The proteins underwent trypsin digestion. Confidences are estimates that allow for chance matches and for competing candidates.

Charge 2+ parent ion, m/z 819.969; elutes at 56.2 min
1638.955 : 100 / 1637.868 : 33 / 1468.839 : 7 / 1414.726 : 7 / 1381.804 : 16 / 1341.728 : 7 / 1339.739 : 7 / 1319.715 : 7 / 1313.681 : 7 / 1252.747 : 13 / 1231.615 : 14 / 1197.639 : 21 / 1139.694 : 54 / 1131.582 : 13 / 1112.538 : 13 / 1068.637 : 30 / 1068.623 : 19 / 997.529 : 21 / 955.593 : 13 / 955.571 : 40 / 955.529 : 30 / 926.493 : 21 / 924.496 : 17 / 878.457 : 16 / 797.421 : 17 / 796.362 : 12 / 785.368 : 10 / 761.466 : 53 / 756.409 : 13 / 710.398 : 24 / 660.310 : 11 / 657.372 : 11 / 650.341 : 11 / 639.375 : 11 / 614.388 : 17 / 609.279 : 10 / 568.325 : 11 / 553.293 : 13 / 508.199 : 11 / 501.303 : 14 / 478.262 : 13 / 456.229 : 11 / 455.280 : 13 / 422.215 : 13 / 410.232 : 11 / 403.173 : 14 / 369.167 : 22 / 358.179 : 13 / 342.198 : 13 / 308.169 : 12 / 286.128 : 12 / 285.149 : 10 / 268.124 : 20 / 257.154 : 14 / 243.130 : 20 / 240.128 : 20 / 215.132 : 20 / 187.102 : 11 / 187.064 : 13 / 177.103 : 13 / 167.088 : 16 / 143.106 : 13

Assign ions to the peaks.
b3-H2O = 240.128, b4-H2O = 369.167, y8 2+ = 478.262, y5 = 501.303, b6-H2O = 553.293, internal LH[Carbamidomethyl]FL = 568.325, y6 = 614.388, y7 = 761.466, b8 = 878.457, y8 = 955.529, y9 = 1068.637, y10 = 1139.694, y11 = 1252.747, y12 = 1381.804, y13 = 1468.839

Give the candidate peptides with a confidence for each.
GLSELALH[Carbamidomethyl]FLGGVLR
Reliability: 90%

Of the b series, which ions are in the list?
b8.

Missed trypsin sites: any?
Zero.